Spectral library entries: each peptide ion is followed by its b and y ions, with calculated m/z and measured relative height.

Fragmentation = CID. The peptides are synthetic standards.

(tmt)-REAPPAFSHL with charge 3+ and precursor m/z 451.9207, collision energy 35
258.161 4 b2++
269.161 5 y2+
293.679 7 b3++
342.206 3 b4++
356.193 2 y3+
384.706 4 y7++
386.271 3 b1+
390.732 2 b5++
426.250 5 b6++
499.785 25 b7++
543.301 100 b8++
586.351 1 b3+
611.830 40 b9++
671.351 3 y6+
768.404 3 y7+
1085.594 1 b8+

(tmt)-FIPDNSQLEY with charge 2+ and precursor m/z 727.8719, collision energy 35
311.124 7 y2+
377.239 10 b1+
424.208 7 y3+
490.323 100 b2+
552.266 4 y4+
587.375 2 b3+
639.298 7 y5+
702.402 5 b4+
816.445 10 b5+
903.477 10 b6+
965.421 48 y8+
1031.536 38 b7+
1078.505 1 y9+
1144.620 31 b8+
1273.663 2 b9+

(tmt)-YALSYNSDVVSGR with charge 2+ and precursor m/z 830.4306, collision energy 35
319.172 4 y3+
393.234 34 b1+
418.241 5 y4+
464.271 45 b2+
517.309 95 y5+
577.355 39 b3+
632.336 4 y6+
634.318 1 y12++
664.387 27 b4+
719.368 8 y7+
941.493 12 b6+
996.474 23 y9+
1028.525 5 b7+
1083.506 61 y10+
1143.552 100 b8+
1196.591 31 y11+
1242.620 17 b9+
1267.628 44 y12+
1341.689 13 b10+
1428.721 2 b11+
1485.742 6 b12+

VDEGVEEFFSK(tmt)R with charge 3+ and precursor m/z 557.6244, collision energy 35
175.119 5 y1+
215.103 10 b2+
310.208 7 y3++
344.145 6 b3+
383.742 6 y4++
401.167 6 b4+
457.276 7 y5++
500.235 13 b5+
521.798 14 y6++
532.377 3 y2+
586.319 78 y7++
619.409 1 y3+
629.278 4 b6+
635.853 17 y8++
664.364 53 y9++
728.885 100 y10++
748.877 17 b11++
758.320 16 b7+
786.399 35 y11++

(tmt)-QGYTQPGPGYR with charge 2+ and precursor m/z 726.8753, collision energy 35
358.229 27 b1+
387.698 2 y7++
395.204 3 y3+
415.250 13 b2+
438.222 1 y8++
492.257 8 y4+
549.278 8 y5+
578.314 22 b3+
646.331 71 y6+
679.361 32 b4+
774.389 11 y7+
807.420 100 b5+
875.437 25 y8+
904.473 3 b6+
961.494 23 b7+
1038.500 11 y9+
1058.547 1 b8+
1095.522 55 y10+
1115.568 6 b9+
1278.632 27 b10+

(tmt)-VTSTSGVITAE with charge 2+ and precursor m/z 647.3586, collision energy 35
219.098 7 y2+
320.145 36 y3+
433.229 36 y4+
517.318 14 b3+
589.319 7 y6+
618.366 14 b4+
861.488 71 b7+
974.572 100 b8+
1075.620 29 b9+

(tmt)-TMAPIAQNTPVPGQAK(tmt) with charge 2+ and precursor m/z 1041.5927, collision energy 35
331.218 3 b1+
376.276 7 y1+
447.313 6 y2+
462.258 11 b2+
533.295 25 b3+
575.371 3 y3+
630.348 3 b4+
632.393 2 y4+
729.446 100 y5+
743.432 18 b5+
775.449 3 y13++
810.967 2 y14++
814.469 14 b6+
828.514 2 y6+
925.567 45 y7+
942.528 15 b7+
1026.615 10 y8+
1056.571 12 b8+
1140.657 13 y9+
1157.619 28 b9+
1254.671 2 b10+
1268.716 6 y10+
1339.753 12 y11+
1353.740 48 b11+
1549.890 25 y13+
1620.927 6 y14+
1635.873 3 b14+
1706.910 4 b15+
1751.968 1 y15+

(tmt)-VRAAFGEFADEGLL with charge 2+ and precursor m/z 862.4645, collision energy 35
302.207 1 y3+
480.777 6 b7++
485.340 1 b2+
554.311 4 b8++
589.830 6 b9++
627.414 4 b4+
647.343 100 b10++
698.349 8 y13++
711.864 30 b11++
740.375 73 b12++
764.383 1 y7+
774.482 5 b5+
796.917 85 b13++
831.504 10 b6+
960.546 6 b7+
1107.615 3 b8+
1178.652 4 b9+
1293.679 4 b10+
1395.690 1 y13+
1422.721 2 b11+
1479.743 3 b12+